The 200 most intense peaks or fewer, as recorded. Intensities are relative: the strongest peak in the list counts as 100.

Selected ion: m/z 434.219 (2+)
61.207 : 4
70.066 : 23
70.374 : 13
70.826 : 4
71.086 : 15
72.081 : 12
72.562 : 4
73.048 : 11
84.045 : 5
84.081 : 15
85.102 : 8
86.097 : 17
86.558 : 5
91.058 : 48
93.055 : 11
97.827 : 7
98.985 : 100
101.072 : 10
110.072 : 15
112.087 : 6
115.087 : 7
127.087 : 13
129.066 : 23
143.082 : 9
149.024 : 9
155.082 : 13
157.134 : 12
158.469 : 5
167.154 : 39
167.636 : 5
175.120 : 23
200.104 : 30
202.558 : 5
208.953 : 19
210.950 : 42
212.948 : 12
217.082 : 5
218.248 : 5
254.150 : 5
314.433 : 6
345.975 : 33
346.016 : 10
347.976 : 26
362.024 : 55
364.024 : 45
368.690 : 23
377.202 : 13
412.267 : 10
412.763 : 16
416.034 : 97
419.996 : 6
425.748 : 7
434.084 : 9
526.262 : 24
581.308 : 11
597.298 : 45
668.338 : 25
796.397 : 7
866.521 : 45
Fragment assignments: 175.120 -> y1+ +R, 526.262 -> y4+ +STY, 597.298 -> y5+ +A, 668.338 -> y6+ +A, 796.397 -> y8+ +GA, 129.066 -> b2+ +AG, 200.104 -> b3+ +A, 101.072 -> a2+, 112.087 -> R-NH3 immonium
Peptide call: AGAAASTYR
Match probability: 99%
PTMs: none; Elemental formula: C36H58N12O13; Monoisotopic mass: 866.4246 Da; Intensity explained: 17%; Bonds covered: 6 of 8; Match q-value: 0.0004; From protein: Toxin protein Tse5 (tse5, Q9I0F4); Species: Pseudomonas aeruginosa; Precursor neutral mass: 866.423 Da; Order not shown by the fragments: S6-Y8

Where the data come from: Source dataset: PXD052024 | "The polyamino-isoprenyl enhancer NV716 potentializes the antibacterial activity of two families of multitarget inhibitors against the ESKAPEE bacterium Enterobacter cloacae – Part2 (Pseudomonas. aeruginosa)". Species: Pseudomonas aeruginosa BWHPSA046. Experimental condition: strain: PAO1; material: total cell lysate; extract: streptavidin enrichment of desthiobiotin-clicked proteins. Digestion: trypsin. Analysis was carried out on Q Exactive Plus. Processing: isotope clusters collapsed and converted to charge 1; other peaks left as measured.